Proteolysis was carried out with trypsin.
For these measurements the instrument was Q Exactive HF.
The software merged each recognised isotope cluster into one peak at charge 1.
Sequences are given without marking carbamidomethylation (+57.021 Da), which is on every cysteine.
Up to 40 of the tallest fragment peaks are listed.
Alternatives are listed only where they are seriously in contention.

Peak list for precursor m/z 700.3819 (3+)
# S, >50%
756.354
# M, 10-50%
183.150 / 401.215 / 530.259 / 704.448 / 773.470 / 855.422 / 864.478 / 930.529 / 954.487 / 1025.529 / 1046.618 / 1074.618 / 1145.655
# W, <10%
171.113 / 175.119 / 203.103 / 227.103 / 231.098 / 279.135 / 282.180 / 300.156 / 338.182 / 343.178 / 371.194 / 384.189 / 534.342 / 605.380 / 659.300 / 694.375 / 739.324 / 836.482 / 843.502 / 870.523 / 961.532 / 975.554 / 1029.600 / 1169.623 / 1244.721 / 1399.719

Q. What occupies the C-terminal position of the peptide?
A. R, that is, arginine.

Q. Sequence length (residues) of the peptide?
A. 19 amino acid residues.

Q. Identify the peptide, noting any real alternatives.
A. AVLLHAVCPIAVVPEEPER
Certainty: very strong

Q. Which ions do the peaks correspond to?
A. 171.113 = b2, 175.119 = y1, 227.103 = internal PE, 282.180 = internal PIA, 384.189 = y3-NH3, 401.215 = y3, 530.259 = y4, 534.342 = b5, 605.380 = b6, 659.300 = y5, 694.375 = prec-H2O 3+, 704.448 = b7, 739.324 = y6-NH3, 756.354 = y6, 836.482 = a8, 855.422 = y7, 864.478 = b8, 954.487 = y8, 961.532 = b9, 1025.529 = y9, 1046.618 = a10, 1074.618 = b10, 1145.655 = b11, 1244.721 = b12

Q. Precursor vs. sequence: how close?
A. The error is -0.3 ppm relative to the theoretical m/z of 700.3821.

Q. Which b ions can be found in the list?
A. b2, b5, b6, b7, b8, b9, b10, b11 and b12.

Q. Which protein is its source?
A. Universal stress protein (SRIMR7_28480, A0ABY3Z7H1), residues 284 to 302.